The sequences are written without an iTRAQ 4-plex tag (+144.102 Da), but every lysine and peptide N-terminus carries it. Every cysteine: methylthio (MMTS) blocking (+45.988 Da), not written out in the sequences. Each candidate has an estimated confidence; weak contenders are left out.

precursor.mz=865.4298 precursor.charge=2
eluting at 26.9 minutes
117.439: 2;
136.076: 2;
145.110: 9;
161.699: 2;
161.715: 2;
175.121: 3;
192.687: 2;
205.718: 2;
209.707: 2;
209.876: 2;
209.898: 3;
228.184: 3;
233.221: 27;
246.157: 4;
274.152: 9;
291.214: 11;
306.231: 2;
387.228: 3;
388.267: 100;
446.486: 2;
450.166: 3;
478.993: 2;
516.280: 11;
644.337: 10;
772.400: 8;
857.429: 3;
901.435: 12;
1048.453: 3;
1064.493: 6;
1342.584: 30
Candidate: ELEQQEYYDPK
Posterior probability: 0.99
Molecular formula: C72[13C]6H116N16[15N]2O26
Theoretical neutral mass: 1728.8450 Da
Mass error: +0.0 ppm
Cleavages seen: 9 of 10
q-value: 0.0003
Residues whose order the peaks leave open: Y8-D9
Ion assignments: y1 = 291.21, y2 = 388.27, b1 = 274.15, b2 = 387.23, b3 = 516.28, b4 = 644.34, b5 = 772.40, b6 = 901.44, b7 = 1064.49, b9 = 1342.58, a1 = 246.16, Y immonium = 136.08, whole tag = 145.11

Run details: Organisms in this study: Triticum aestivum and Triticum turgidum subsp. durum. Amylase/trypsin inhibitors (ATIs) were silenced in common wheat (Bobwhite, by RNAi) and durum wheat (Svevo, by CRISPR-Cas9 editing), and controls and silenced lines were compared by several LC-MS/MS quantitation approaches. In this iTRAQ dataset each durum or common wheat repetition combined the control cultivar (two channels) and one silenced line (two channels) in a 4-plex, fractionated into 12 high-pH fractions. Flour extracted with 50% 1-propanol/Tris/DTT (total extractable protein), acetone precipitation, trypsin digestion, iTRAQ 4-plex labelling, high-pH RP fractionation into 12 fractions, nanoLC on PepMap C18 with Q Exactive HF DDA. Recorded for this sample: material: wholemeal flour (grain); extract: total extractable protein (50% 1-propanol, Tris-HCl, DTT), tryptic peptides; itraq mix: control cultivar (114, 116) and ATI-silenced line (115, 117). Proteolysis: trypsin. Measured on Q Exactive HF.